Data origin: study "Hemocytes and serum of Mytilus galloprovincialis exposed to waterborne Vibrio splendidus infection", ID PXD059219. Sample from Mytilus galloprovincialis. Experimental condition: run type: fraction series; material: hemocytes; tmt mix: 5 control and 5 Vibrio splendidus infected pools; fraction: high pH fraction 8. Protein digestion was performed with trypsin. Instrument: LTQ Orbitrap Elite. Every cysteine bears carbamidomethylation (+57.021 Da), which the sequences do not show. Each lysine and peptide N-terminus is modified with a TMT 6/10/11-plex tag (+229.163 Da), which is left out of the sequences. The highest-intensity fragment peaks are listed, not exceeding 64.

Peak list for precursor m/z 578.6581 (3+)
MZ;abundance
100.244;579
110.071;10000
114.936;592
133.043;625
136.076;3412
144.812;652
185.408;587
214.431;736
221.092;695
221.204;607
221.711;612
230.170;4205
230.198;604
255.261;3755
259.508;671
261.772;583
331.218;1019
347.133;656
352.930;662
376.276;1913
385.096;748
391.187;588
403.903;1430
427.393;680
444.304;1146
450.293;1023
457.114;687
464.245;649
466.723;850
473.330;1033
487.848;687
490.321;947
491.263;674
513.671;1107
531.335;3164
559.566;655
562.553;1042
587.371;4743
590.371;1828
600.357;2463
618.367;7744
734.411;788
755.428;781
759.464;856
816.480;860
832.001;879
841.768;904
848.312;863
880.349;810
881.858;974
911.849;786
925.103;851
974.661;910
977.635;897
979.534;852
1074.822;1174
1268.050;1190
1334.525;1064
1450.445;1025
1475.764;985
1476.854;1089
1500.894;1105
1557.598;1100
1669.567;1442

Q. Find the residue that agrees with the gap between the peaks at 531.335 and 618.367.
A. Delta = 87.032; match: serine (S) (residue mass 87.032).

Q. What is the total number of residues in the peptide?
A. Length: 12 residues.

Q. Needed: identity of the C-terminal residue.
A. Lysine, i.e. K.

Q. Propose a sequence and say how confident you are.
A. {"TLSSHYGATPNK": "99%"}

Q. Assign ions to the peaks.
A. 110.071 -> imm(H) | 618.367 -> b4 | 587.371 -> y3 | 230.170 -> cleaved tag | 136.076 -> imm(Y) | 531.335 -> b3 | 600.357 -> b4-H2O | 376.276 -> y1 | 590.371 -> a4 | 444.304 -> b2 | 331.218 -> b1 | 490.321 -> y2 | 816.480 -> y6 | 759.464 -> y5 | 979.534 -> y7 | 755.428 -> b5 | 221.092 -> YG internal